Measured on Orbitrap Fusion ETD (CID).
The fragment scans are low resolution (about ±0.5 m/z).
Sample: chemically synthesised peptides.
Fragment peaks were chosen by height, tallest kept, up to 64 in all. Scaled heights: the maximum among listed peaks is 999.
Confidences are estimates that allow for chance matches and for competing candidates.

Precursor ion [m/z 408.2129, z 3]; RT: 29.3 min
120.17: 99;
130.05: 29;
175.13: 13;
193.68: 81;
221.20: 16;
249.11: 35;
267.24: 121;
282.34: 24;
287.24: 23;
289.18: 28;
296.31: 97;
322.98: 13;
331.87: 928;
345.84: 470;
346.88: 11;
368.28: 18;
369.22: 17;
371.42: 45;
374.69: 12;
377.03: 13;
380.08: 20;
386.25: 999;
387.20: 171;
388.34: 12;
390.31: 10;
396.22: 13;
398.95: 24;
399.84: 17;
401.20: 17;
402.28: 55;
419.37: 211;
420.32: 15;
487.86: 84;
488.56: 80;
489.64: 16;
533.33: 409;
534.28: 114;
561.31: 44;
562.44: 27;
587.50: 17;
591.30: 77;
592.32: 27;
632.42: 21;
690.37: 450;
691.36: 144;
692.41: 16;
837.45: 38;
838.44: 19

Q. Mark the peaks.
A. 386.25 -> y3, 345.84 -> b5(2+), 690.37 -> b5, 533.33 -> y4, 419.37 -> b6(2+), 691.36 -> b5 iso1, 267.24 -> y4(2+), 534.28 -> y4 iso1, 120.17 -> immonium F, 296.31 -> b4(2+), 487.86 -> y7(2+), 193.68 -> y3(2+), 591.30 -> b4, 402.28 -> prec-H2O(3+), 371.42 -> y8(3+), 837.45 -> b6, 249.11 -> b2, 289.18 -> y2, 592.32 -> b4 iso1, 287.24 -> b4-H2O(2+), 632.42 -> y5, 838.44 -> b6 iso1

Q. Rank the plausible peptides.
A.
1. (pyro)-QHRWVFPNR, very high

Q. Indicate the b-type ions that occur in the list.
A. b2, b4, b5 and b6.